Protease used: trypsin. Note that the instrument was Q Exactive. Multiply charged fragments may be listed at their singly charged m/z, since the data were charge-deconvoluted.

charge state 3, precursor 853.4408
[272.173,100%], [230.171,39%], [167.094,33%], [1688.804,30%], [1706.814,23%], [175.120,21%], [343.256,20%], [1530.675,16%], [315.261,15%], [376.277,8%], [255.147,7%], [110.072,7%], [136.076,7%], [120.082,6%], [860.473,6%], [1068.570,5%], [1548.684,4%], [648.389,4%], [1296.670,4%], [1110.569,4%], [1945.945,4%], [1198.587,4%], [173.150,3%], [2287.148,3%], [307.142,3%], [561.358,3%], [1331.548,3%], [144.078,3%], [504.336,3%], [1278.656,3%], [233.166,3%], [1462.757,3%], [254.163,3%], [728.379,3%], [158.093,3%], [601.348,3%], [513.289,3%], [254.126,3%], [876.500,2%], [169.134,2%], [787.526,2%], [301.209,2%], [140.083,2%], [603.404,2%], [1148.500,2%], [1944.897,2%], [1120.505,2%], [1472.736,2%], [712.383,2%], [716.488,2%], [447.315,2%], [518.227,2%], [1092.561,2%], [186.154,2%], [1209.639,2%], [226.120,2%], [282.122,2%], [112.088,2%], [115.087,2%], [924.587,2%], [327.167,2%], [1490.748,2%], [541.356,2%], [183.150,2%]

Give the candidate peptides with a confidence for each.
{"[+229.1629]-IPTFGDYSVSH[+57.0215]PQTELLDPR": 0.90}

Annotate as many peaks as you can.
y2 at 272.173 | whole tag at 230.171 | y1 at 175.120 | b1 at 343.256 | a1 at 315.261 | y2-NH3 at 255.147 | Imm-H at 110.072 | Imm-Y at 136.076 | Imm-F at 120.082 | b6 at 860.473 | y9 at 1068.570 | b10 at 1296.670 | b8 at 1110.569 | b15 at 1945.945 | b18 at 2287.148 | b10-H2O at 1278.656 | a11 at 1462.757 | y2-H2O at 254.163 | y1-NH3 at 158.093 | int SH[+57.0215]-CO at 254.126 | b11-H2O at 1472.736 | int PTFGD at 518.227 | b8-H2O at 1092.561 | b9 at 1209.639 | int PQ at 226.120 | int SH[+57.0215] at 282.122 | Imm-R-NH3 at 112.088 | int PQT at 327.167 | b11 at 1490.748 | b3 at 541.356